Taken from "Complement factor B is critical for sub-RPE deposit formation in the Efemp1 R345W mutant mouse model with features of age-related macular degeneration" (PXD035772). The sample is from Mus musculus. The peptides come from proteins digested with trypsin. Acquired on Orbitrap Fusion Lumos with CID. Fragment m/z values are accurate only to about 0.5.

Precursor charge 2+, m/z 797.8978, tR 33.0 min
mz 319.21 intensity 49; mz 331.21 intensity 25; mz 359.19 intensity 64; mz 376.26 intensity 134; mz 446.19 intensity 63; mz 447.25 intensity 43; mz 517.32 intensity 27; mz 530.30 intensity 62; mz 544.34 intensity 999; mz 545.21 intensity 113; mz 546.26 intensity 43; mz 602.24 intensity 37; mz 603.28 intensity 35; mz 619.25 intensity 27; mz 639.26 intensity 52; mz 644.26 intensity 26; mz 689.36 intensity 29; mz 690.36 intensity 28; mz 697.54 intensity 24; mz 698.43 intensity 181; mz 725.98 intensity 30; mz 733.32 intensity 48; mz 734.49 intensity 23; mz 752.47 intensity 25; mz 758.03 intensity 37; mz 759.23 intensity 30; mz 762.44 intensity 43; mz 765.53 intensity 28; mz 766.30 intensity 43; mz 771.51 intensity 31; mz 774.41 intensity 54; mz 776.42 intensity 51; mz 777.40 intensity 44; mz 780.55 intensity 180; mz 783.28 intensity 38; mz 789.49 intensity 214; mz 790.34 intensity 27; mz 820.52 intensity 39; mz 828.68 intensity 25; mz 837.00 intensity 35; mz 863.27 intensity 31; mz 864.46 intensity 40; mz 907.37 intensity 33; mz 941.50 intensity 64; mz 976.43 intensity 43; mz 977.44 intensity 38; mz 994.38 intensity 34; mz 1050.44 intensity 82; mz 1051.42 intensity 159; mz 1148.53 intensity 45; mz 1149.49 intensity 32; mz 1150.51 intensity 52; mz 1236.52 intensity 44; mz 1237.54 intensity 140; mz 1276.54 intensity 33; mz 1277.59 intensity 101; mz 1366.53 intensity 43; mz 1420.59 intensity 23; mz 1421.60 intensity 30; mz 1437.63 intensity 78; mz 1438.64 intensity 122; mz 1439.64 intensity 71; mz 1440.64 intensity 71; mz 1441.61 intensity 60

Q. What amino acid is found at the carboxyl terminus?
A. Arginine [R].

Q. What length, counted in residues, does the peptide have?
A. Residue count: 14.

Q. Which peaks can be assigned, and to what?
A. 544.34 y5-H2O, 1050.44 y11, 359.19 b1, 446.19 b2, 776.42 b6, 319.21 y3, 1236.52 y13, 1276.54 b11, 863.27 b7, 689.36 b5, 517.32 a3, 619.25 y6, 331.21 a1, 1420.59 b13

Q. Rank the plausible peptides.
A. (tmt)-ESVGSSSLGNEGSR (very strong)

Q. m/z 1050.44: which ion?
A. Peak m/z 1050.44 -> y11: the last 11 residues (GSSSLGNEGSR), charge 1+.

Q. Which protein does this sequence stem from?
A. OTU domain-containing protein 7B (Otud7b, B2RUR8), residues 470 to 483.

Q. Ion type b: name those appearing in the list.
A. b1, b2, b5, b6, b7, b11 and b13.